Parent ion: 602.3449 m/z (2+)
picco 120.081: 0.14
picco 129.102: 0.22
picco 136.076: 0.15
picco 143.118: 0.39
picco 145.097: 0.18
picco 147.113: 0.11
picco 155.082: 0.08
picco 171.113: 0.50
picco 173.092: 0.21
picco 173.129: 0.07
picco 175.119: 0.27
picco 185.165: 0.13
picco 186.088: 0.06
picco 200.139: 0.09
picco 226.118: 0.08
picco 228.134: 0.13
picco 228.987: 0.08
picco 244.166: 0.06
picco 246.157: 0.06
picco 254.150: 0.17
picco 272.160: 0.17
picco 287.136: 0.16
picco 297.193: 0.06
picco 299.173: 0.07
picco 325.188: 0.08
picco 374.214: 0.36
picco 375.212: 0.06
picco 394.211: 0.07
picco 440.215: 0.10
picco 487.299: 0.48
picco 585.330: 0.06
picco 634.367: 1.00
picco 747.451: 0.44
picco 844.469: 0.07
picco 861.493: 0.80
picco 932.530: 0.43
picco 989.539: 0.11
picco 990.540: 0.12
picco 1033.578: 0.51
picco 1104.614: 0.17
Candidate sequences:
* VATANLFLGAAR: confident, 99%
Mods: none; Elemental formula: C54H90N16O15; Theoretical neutral mass: 1202.6772 Da; Intensity explained: 84%; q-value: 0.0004; Order not fixed by the main ion series: G9-A10
Annotation:
picco 120.081: 0.14 "immonium F"
picco 129.102: 0.22 "?"
picco 136.076: 0.15 "?"
picco 143.118: 0.39 "a2"
picco 145.097: 0.18 "int. AT-CO"
picco 147.113: 0.11 "?"
picco 155.082: 0.08 "int. AT-H2O"
picco 171.113: 0.50 "b2"
picco 173.092: 0.21 "int. AT"
picco 173.129: 0.07 "?"
picco 175.119: 0.27 "y1"
picco 185.165: 0.13 "?"
picco 186.088: 0.06 "int. AN"
picco 200.139: 0.09 "int. NL-CO"
picco 226.118: 0.08 "?"
picco 228.134: 0.13 "int. NL"
picco 228.987: 0.08 "?"
picco 244.166: 0.06 "a3"
picco 246.157: 0.06 "y2"
picco 254.150: 0.17 "b3-H2O"
picco 272.160: 0.17 "b3"
picco 287.136: 0.16 "int. TAN"
picco 297.193: 0.06 "?"
picco 299.173: 0.07 "int. ANL"
picco 325.188: 0.08 "b4-H2O"
picco 374.214: 0.36 "y4"
picco 375.212: 0.06 "?"
picco 394.211: 0.07 "?"
picco 440.215: 0.10 "b5-NH3"
picco 487.299: 0.48 "y5"
picco 585.330: 0.06 "?"
picco 634.367: 1.00 "y6"
picco 747.451: 0.44 "y7"
picco 844.469: 0.07 "y8-NH3"
picco 861.493: 0.80 "y8"
picco 932.530: 0.43 "y9"
picco 989.539: 0.11 "?"
picco 990.540: 0.12 "?"
picco 1033.578: 0.51 "y10"
picco 1104.614: 0.17 "y11"

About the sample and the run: The sample: organism: Metallosphaera javensis and Candidatus Micrarchaeota ARM-1; material: whole cells; treatment: co-culture with symbiont ARM-1. Proteins were cut into peptides with trypsin. Fragmentation: HCD; instrument: Orbitrap Exploris 480.